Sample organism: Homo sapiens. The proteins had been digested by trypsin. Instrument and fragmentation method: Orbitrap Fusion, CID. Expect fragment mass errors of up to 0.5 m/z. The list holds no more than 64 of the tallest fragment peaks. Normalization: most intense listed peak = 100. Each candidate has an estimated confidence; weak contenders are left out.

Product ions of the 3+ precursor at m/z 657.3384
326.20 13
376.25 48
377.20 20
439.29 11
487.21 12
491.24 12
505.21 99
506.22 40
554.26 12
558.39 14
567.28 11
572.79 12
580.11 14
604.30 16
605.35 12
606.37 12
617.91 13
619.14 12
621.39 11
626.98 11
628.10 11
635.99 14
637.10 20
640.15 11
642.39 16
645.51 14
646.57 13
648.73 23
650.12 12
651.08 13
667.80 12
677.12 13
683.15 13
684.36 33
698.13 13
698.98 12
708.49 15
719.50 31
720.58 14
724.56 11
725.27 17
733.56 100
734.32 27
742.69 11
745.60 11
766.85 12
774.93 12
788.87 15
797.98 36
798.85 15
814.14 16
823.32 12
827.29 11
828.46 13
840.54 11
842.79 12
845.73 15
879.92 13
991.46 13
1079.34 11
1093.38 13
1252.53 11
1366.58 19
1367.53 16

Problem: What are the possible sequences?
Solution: {"VILLDGSEYTC[Carbamidomethyl]DVEK[TMT6plex]": 0.99}

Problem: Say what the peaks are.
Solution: b3 at 326.20, y1 at 376.25, b4 at 439.29, y2 at 505.21, y2 13C at 506.22, b5 at 554.26, y3 at 604.30, y8 2+ at 637.10, y4 at 719.50, y4 13C at 720.58, b13-H2O 2+ at 724.56, b13 2+ at 733.56, b14-H2O 2+ at 788.87, b14 2+ at 797.98, y12 2+ at 823.32, b8 at 827.29, y13 2+ at 879.92, b12 at 1366.58, b12 13C at 1367.53

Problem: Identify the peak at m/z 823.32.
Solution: The peak at m/z 823.32 comes from y12 2+, that is, the last 12 residues (LDGSEYTCDVEK), charge 2+.

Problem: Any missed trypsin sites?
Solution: There are none.

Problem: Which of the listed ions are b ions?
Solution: b3, b4, b5, b8, b12, b13 and b14.